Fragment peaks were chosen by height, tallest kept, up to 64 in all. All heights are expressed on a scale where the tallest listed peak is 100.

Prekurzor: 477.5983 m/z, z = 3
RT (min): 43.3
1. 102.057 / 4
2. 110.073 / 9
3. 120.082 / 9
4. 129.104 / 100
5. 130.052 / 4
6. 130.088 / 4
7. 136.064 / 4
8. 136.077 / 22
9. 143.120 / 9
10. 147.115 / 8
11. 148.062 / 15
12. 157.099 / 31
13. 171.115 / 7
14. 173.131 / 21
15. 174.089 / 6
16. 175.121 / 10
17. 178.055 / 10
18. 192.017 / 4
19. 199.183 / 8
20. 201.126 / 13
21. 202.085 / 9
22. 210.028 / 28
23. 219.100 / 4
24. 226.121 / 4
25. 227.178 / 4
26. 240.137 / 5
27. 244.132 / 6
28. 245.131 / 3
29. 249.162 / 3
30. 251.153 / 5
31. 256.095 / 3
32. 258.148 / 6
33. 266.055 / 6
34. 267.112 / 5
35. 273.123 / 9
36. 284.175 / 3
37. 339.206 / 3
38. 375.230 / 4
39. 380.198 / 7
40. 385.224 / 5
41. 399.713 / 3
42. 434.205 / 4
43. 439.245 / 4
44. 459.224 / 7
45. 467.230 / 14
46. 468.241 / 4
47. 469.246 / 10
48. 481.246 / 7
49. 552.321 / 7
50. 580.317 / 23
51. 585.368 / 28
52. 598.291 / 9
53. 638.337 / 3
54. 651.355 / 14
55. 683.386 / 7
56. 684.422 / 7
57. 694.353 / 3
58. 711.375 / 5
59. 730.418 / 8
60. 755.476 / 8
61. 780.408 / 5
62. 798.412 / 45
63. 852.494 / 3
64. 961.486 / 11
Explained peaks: 147.12 y1; 284.18 y2; 385.22 y3; 683.39 y6; 399.71 y7^2; 961.49 y8; 481.25 y8^2; 157.10 b2; 130.09 y1-17; 780.41 y7-18; 339.21 b4-18; 129.10 a2; 240.14 internal GLS-18; 258.15 internal GLS; 110.07 imm. H; 136.08 imm. Y
Call: VGLSLYN[Deamidated]GQITHK (98%)
Elemental formula: C64H103N17O20
Calculated monoisotopic mass: 1429.7565 Da
Mass error: +11.5 ppm
Bond coverage: 7 of 12
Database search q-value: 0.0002
Order not shown by the fragments: V1-G2, L3-L5, G8-I10

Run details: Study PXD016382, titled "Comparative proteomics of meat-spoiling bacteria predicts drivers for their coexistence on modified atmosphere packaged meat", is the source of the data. Proteolysis: trypsin. Instrument: Q Exactive HF-X (fragmentation by HCD).